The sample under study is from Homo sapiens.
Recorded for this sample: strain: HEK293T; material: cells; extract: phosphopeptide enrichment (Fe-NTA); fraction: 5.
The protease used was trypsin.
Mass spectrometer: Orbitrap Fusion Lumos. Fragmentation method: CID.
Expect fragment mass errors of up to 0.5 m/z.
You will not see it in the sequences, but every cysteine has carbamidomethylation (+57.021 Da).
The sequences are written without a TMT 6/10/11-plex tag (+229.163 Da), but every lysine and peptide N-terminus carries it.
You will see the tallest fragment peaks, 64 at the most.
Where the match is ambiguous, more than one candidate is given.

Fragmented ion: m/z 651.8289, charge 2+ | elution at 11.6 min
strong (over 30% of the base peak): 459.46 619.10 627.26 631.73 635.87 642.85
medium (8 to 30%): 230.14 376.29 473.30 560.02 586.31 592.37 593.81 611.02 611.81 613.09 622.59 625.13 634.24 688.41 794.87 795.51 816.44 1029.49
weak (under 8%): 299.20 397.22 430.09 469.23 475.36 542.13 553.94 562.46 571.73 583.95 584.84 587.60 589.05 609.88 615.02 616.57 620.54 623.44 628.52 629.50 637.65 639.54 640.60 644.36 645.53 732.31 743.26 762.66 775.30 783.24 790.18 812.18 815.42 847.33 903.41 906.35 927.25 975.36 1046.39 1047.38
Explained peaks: 376.29 (y1) | 397.22 (b1) | 430.09 (b2-H3PO4) | 473.30 (y2) | 642.85 (precursor-H2O++) | 688.41 (y5) | 732.31 (b6-H3PO4) | 743.26 (b5)
Suggested sequence: S[+79.9663]MSGASPK (confidence 98%)
Modified residues: phosphorylation on S1; Formula: C46[13C]8H94N11[15N]2O19PS; Calculated mass: 1301.6456 Da; Error: -1.8 ppm; Explained intensity: 14%; Backbone bonds with an ion: 5 of 7; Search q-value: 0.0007; Source protein: M-phase inducer phosphatase 1 (CDC25A, P30304); Taxon: Homo sapiens; Neutral mass: 1301.643 Da